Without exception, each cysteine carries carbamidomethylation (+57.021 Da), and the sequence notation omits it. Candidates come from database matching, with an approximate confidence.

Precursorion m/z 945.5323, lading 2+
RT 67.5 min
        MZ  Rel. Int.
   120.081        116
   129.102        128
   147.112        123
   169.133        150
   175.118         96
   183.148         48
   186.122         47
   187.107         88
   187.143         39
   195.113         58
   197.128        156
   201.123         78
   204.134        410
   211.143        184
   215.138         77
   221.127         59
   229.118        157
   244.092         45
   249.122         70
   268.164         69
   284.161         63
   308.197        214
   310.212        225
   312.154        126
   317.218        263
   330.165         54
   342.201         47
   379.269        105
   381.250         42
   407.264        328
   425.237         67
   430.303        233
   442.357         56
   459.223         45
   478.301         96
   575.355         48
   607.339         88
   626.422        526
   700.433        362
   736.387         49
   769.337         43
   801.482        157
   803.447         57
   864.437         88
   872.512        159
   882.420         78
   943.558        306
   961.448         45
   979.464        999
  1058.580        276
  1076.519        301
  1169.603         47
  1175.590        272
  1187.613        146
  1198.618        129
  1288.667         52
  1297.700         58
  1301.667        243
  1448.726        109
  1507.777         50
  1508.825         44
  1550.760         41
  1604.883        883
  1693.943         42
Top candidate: VSVPPLVAEEGADPVLLGK
How sure: near certain
Also possible: -
Theoretical neutral mass: 1889.0510 Da
Precursor error: -0.5 ppm
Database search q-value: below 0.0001
Protein: SPOR domain-containing protein (HMPREF9195_01960, A0AA87NPV5)
Measured neutral mass: 1889.050 Da
What each peak is: 1604.883 = y16, 626.422 = y6, 204.134 = y2, 407.264 = int. VPPL, 317.218 = y3, 430.303 = y4, 310.212 = int. PLV, 308.197 = int. PPL, 1198.618 = y12, 129.102 = y1-H2O, 312.154 = int. DPV, 147.112 = y1, 478.301 = int. PPLVA, 187.107 = b2, 607.339 = int. PPLVAE, 268.164 = b3-H2O, 425.237 = int. DPVL, 284.161 = int. SVP, 1297.700 = y13, 575.355 = b6-H2O, 186.122 = y2-H2O, 244.092 = int. GAD, 381.250 = int. PLVA
Further peaks fit a co-eluting peptide: IDITFNEDAATPTLTIR (2+), giving 175.118 = y1, 229.118 = b2, 342.201 = b3, 700.433 = y6, 801.482 = y7, 872.512 = y8, 943.558 = y9, 1058.580 = y10, 1301.667 = y12, 1448.726 = y13

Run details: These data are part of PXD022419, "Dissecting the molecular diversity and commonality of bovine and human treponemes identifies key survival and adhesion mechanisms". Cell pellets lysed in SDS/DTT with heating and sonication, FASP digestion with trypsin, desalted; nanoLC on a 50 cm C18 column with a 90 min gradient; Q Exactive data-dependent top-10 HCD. Sample conditions: material: cell pellet. Digestion protease: trypsin. Analysis was carried out on Q Exactive.